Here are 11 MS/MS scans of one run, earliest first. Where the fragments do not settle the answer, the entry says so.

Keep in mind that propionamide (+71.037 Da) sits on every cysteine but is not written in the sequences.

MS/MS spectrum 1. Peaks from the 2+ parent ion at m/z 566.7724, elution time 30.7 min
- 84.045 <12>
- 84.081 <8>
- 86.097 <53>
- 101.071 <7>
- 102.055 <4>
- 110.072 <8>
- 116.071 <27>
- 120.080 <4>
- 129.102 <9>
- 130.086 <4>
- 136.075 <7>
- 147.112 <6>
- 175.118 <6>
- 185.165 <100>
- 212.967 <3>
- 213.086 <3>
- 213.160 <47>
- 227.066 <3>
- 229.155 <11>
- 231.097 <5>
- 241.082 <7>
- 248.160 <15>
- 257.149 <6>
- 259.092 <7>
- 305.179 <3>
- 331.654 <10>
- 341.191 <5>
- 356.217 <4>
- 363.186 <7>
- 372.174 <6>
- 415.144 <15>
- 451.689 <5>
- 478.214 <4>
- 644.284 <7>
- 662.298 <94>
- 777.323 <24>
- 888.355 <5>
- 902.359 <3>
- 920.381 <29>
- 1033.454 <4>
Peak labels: immonium K-NH3 = 84.08, immonium L/I = 86.10, y1-H2O = 129.10, y1-NH3 = 130.09, y1 = 147.11, a2 = 185.17, int DP = 213.09, b2 = 213.16, int LE[+14.0157]-CO = 229.16, int E[+14.0157]D-CO = 231.10, int E[+14.0157]D-H2O = 241.08, y2 = 248.16, int LE[+14.0157] = 257.15, int E[+14.0157]D = 259.09, y6^2+ = 331.65, b3 = 356.22, y3 = 363.19, int LE[+14.0157]D = 372.17, int DPSD = 415.14, y8-H2O^2+ = 451.69, y4 = 478.21, y6-H2O = 644.28, y6 = 662.30, y7 = 777.32, y8 = 920.38
Best match: VLE[+14.0157]DPSDDTK
Probability: 0.90
Chemical formula: C47H77N11O21 | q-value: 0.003

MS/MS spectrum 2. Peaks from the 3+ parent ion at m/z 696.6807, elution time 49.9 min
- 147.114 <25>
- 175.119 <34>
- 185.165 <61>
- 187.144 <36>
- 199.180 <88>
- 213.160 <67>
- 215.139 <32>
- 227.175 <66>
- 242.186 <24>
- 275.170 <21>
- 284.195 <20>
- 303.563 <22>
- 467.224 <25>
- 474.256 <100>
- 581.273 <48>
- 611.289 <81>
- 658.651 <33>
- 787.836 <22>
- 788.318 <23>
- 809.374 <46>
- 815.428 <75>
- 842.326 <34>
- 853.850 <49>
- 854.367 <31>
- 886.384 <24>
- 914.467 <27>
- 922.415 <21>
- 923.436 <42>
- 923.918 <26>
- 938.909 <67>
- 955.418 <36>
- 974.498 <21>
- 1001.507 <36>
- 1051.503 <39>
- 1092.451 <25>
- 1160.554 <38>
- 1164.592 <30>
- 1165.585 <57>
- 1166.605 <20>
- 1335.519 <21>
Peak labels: y1 = 147.11, b2 = 242.19, y2 = 275.17, y16^3+ = 658.65, y15^2+ = 923.44, y7 = 974.50, y9 = 1160.55
Best match: IKLNDEDVGECFHQIQK via the M+1 peak
Probability: 0.75

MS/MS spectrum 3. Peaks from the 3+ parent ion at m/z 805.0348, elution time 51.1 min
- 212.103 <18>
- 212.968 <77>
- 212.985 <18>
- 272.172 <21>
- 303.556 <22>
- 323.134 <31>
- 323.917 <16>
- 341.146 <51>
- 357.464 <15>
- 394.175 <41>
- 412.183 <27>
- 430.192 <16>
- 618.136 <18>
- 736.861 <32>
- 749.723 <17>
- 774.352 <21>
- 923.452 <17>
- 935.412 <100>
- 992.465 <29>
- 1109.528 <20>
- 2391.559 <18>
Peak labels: b4-H2O = 341.15, b5-H2O = 412.18, b5 = 430.19, y8 = 923.45, y16^2+ = 935.41, y10 = 1109.53
Best match: EAGTALPDQYQEDASDIKDMSK via the M+1 peak
Probability: 0.60

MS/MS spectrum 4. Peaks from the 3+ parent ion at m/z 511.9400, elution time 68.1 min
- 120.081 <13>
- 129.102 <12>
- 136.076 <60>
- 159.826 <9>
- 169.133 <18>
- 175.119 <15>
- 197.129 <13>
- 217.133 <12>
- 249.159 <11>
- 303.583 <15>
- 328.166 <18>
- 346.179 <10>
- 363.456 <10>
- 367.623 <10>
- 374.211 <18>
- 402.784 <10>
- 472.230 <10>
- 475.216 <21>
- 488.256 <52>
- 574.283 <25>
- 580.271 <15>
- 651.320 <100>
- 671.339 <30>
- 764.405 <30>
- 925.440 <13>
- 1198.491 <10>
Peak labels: immonium F = 120.08, immonium Y = 136.08, a2 = 169.13, y1 = 175.12, b2 = 197.13, y3 = 374.21, int PFTE = 475.22, y4 = 488.26, int PFTEV = 574.28, y5 = 651.32, b6 = 671.34, y6 = 764.41
Best match: PVPFTEVLYNAQR
Probability: 0.99
Chemical formula: C71H108N18O20 | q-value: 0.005

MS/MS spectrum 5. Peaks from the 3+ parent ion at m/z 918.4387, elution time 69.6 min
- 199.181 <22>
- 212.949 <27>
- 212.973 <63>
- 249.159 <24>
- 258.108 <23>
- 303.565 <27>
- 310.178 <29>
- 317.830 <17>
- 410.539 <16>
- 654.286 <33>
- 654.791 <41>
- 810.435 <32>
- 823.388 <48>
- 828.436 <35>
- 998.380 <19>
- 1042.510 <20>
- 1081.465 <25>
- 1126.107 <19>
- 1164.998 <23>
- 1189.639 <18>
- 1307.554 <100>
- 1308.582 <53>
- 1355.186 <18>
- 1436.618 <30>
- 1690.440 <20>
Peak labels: a2 = 199.18, int QE = 258.11, y2 = 310.18, y11^2+ = 654.29, y11^2+ isotope = 654.79, b9-H2O = 810.44, y7 = 823.39, b9 = 828.44, y9 = 1081.47, y11 = 1307.55, y12 = 1436.62
Best match: LLGADSATVFNVQEPEEEAANQEYK via the M+1 peak
Probability: 0.85
Chemical formula: C119H182N30O45 | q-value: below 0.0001

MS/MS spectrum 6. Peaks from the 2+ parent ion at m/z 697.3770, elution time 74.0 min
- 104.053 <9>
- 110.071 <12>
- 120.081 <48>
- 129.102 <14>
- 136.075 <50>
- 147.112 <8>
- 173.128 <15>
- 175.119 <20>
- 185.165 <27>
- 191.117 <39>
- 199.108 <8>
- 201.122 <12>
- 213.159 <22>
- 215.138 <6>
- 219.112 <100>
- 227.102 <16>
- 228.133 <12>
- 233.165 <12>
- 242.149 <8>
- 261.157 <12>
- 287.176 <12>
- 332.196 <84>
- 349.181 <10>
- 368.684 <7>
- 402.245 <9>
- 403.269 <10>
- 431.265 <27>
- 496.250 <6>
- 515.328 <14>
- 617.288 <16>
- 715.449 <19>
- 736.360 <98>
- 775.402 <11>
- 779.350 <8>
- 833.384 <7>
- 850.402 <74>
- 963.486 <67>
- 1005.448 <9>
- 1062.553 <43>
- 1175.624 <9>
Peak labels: immonium F = 120.08, y1 = 175.12, int IV-CO = 185.17, a2 = 191.12, int IV = 213.16, b2 = 219.11, int LN = 228.13, int FI-CO = 233.17, int FI = 261.16, b3 = 332.20, y3 = 349.18, y6^2+ = 368.68, a4 = 403.27, b4 = 431.27, y4 = 496.25, y6 = 736.36, y7-NH3 = 833.38, y7 = 850.40, y8 = 963.49, y9 = 1062.55
Best match: AFIVLNPE[+14.0157]FSSR
Probability: 0.90
Chemical formula: C65H100N16O18 | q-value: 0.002

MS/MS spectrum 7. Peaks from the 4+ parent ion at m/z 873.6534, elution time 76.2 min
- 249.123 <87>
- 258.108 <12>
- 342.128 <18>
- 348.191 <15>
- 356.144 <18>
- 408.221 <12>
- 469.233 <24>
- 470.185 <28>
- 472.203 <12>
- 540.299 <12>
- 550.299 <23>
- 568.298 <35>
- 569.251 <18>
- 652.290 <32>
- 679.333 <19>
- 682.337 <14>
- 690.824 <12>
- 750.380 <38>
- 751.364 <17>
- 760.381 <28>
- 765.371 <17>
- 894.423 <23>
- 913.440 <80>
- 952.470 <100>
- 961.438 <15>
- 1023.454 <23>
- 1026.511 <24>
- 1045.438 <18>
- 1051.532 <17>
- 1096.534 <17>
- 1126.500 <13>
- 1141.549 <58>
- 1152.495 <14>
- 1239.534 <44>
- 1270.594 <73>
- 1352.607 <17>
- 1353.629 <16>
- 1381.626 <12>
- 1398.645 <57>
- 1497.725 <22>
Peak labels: y3 = 408.22, y5 = 652.29, y6 = 765.37, y7 = 894.42, y8 = 1023.45, b10 = 1045.44, b11-H2O = 1126.50, y9 = 1152.50, y10 = 1239.53, y11 = 1352.61
Best match: SAGTQELDDQVQANLPDEQVLSEEEIDENFK via the M+1 peak
Probability: 0.55
Not ruled out: SAGTQELDDQVQAN[+0.9840]LPDEQVLSEEEIDENFK (prob. 0.15); SAGTQELDDQVQANLPDEQ[+0.9840]VLSEEEIDENFK (prob. 0.15)
Deamidation and a 13C precursor both add about 1 Da.

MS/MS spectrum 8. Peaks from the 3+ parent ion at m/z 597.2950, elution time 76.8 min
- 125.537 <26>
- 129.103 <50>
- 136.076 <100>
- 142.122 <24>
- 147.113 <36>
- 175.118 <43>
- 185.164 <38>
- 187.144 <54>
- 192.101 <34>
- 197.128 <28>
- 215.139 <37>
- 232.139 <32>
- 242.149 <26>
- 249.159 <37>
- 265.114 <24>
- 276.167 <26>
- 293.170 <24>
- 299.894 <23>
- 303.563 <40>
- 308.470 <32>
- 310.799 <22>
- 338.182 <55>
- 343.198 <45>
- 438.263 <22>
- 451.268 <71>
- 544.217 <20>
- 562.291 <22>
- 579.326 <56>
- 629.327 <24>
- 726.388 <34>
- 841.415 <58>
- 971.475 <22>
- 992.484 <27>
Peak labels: immonium Y = 136.08, y1 = 175.12, int TI-CO = 187.14, int TI-H2O = 197.13, int TI = 215.14, b2 = 242.15, y2 = 338.18, b3 = 343.20, b4-H2O = 438.26, y3 = 451.27, y4-NH3 = 562.29, y4 = 579.33, y5 = 726.39, y6 = 841.42
Best match: IQTIFSEEDFQLYR via the M+1 peak
Probability: 0.99
Chemical formula: C82H121N19O26 | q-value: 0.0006

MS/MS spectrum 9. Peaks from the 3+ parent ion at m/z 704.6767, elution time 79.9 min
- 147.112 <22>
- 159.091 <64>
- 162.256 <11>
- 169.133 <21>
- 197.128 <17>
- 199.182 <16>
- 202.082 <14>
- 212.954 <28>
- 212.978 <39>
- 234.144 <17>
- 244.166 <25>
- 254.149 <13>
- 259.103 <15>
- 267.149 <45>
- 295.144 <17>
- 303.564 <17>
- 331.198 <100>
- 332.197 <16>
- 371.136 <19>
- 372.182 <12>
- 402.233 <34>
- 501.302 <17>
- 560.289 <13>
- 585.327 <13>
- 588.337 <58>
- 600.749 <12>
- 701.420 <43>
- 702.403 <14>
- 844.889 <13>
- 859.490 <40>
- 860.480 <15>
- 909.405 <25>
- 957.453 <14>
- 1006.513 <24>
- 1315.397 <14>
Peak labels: y1 = 147.11, immonium W = 159.09, int NS = 202.08, y2 = 234.14, int NSG = 259.10, y3 = 331.20, b3-H2O = 371.14, y4 = 402.23, y5 = 501.30, y11-H2O^2+ = 560.29, y6 = 588.34, y7 = 701.42, y9 = 859.49, y10 = 1006.51
Best match: DSWNSGIITMM[+15.9949]SALSVAPSK via the M+1 peak
Probability: 0.80
Not ruled out: DSWNSGIITM[+15.9949]MSALSVAPSK via the M+1 peak (prob. 0.10)
Positional isomers that this scan does not fully resolve.

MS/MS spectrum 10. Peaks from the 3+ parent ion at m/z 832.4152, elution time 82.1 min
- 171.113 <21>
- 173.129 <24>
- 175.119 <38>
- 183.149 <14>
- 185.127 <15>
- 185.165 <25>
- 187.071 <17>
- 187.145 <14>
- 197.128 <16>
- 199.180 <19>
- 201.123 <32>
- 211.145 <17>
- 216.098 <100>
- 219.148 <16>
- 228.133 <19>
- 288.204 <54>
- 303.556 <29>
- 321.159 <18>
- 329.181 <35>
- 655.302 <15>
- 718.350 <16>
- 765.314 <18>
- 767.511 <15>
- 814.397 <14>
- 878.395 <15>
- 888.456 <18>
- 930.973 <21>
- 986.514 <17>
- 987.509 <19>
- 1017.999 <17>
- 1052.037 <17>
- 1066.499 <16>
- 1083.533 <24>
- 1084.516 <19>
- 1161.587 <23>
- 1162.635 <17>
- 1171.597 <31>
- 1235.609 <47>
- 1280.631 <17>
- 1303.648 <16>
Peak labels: y1 = 175.12, b2 = 216.10, b3 = 329.18, y6 = 765.31, y7 = 878.40, y17^2+ = 1018.00, y18^2+ = 1083.53, y10 = 1235.61
Best match: TNIMNSLEDLKPFILVNDM[+15.9949]DR via the M+1 peak
Probability: 0.90
Chemical formula: C107H176N28O36S2 | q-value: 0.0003

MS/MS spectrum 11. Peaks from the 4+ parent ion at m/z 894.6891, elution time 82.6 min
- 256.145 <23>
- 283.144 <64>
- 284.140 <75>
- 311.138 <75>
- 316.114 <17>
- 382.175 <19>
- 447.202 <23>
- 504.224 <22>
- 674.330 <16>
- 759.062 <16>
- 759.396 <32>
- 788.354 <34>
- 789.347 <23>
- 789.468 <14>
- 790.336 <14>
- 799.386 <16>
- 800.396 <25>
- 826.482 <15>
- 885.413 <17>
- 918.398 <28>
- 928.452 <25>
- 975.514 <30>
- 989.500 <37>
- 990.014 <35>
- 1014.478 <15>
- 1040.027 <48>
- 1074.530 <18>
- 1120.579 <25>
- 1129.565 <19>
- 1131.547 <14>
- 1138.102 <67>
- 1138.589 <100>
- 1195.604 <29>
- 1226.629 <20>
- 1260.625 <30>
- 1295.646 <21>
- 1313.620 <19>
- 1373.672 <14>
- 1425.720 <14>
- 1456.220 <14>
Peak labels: int PW-CO = 256.15, a2 = 283.14, int PW = 284.14, b2 = 311.14, int AED = 316.11, b3 = 382.18, int PWY = 447.20, int PWYG = 504.22, int PWYGVA = 674.33, y21^3+ = 759.06, y21^3+ isotope = 759.40, y8 = 975.51, y18^2+ = 989.50, y19^2+ = 1040.03, y9-H2O = 1120.58, y21-NH3^2+ = 1129.57, b21^2+ = 1131.55, y21^2+ = 1138.10, y9 = 1138.59, y22^2+ = 1195.60, y24^2+ = 1295.65, y26^2+ = 1373.67, y12 = 1425.72
Best match: YFAPWYGVAEDPVTGSAHTVLSSYWSEQLGKK via the M+2 peak
Probability: 0.90
Chemical formula: C167H237N39O49 | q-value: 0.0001

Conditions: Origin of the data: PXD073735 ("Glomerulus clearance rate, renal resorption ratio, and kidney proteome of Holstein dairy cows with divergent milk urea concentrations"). The sample was sourced from Bos taurus. Sample conditions: strain: German Holstein; material: kidney cortex and medulla; medium: total mixed ration, 15% crude protein. Proteolysis was carried out with trypsin. Acquired on Q Exactive HF.